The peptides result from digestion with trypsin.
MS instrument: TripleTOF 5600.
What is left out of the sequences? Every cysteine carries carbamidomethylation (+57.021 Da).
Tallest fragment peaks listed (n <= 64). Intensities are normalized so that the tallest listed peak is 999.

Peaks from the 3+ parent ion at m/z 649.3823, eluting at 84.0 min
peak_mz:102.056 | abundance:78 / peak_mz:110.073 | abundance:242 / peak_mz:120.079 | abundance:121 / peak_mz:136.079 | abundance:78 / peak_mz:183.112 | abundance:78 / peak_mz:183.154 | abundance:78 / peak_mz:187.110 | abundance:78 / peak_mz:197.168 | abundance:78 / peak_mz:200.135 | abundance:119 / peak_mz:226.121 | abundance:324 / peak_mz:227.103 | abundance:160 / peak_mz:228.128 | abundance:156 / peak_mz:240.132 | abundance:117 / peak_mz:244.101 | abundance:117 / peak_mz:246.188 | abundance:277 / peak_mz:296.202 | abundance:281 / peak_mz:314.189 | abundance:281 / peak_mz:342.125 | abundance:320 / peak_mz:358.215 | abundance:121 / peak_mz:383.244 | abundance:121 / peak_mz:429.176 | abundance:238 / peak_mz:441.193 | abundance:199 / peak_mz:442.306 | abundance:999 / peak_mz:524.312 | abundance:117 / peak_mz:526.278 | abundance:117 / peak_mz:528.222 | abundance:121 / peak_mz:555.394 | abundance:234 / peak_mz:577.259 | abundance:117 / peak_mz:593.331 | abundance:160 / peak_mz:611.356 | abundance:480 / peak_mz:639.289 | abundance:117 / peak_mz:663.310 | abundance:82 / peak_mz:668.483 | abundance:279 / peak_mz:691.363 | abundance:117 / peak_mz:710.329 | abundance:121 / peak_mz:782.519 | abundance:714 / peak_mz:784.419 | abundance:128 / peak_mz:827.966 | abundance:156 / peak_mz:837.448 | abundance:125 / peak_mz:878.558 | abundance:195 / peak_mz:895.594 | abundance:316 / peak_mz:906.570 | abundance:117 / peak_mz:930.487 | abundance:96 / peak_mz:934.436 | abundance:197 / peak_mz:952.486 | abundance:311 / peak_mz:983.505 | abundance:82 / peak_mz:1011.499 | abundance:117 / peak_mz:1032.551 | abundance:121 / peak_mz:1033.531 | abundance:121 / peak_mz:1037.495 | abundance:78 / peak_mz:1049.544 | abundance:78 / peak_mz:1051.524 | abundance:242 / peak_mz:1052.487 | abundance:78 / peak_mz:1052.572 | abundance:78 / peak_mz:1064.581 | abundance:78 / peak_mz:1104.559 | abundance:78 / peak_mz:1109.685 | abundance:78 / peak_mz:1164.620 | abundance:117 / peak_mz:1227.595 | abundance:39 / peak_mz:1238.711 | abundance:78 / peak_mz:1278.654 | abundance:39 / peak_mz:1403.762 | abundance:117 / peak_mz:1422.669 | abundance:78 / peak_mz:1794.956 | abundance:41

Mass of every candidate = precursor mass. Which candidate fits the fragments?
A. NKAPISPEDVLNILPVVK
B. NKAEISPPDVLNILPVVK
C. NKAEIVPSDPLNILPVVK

Pick A, NKAPISPEDVLNILPVVK.

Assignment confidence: 99%
Peak annotations: y4 (442.306), y5 (555.394), y6 (668.483), y7 (782.519), y8 (895.594), y10 (1109.685), y11 (1238.711), b5 (524.312), b6 (611.356), b8 (837.448), b9 (952.486), b10 (1051.524), b10++ (526.278), b11 (1164.620), b12 (1278.654), y7-NH3++ (383.244), y8-NH3 (878.558), b2-NH3 (226.121), b6-H2O (593.331), b10-H2O (1033.531), int PE (227.103), E immonium (102.056)